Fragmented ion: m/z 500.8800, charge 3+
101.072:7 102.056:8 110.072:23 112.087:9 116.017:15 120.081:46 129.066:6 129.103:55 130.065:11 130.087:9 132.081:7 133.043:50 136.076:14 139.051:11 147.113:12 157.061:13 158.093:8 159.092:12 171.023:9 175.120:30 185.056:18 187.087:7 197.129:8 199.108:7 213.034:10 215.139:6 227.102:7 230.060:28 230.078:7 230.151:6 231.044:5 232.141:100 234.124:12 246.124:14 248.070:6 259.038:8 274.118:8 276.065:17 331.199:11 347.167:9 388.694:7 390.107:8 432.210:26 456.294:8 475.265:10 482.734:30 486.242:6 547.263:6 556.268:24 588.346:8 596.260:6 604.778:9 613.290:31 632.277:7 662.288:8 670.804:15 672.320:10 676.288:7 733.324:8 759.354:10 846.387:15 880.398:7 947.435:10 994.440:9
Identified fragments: 175.120 y1+, 232.141 y2+, 347.167 y3+, 388.694 y6++, 432.210 y7++, 482.734 y8++, 556.268 y9++, 613.290 y10++, 670.804 y11++, 276.065 b2+, 390.107 b3+, 158.093 y1-NH3+, 486.242 y4-NH3+, 672.320 y5-NH3+, 759.354 y6-NH3+, 846.387 y7-NH3+, 947.435 y8-NH3+, 547.263 y9-H2O++, 604.778 y10-NH3++, 662.288 y11-NH3++, 133.043 a1+, 248.070 a2+, 230.078 internal DN, 246.124 internal SW-CO, 274.118 internal SW, 112.087 imm. R-NH3, 120.081 imm. F, 159.092 imm. W
Sequences that fit: {"C[+57.0215]DNFTSSWRDGR": "99%"}
Chemical formula: C61H89N21O22S; Calculated monoisotopic mass: 1499.6212 Da; Precursor mass error: -2.0 ppm; Cleavages seen: 9 of 11; Protein match: Plectin (PLEC, Q15149); Order not shown by the fragments: S7-R9

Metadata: Sample source (organism): Homo sapiens. The sample: material: peripheral blood mononuclear cells; treatment: inflammatory stimulation; extract: nuclear proteins; method: Q Exactive LC-MS/MS. Proteins were subjected to digestion with trypsin. Fragmentation mode: HCD.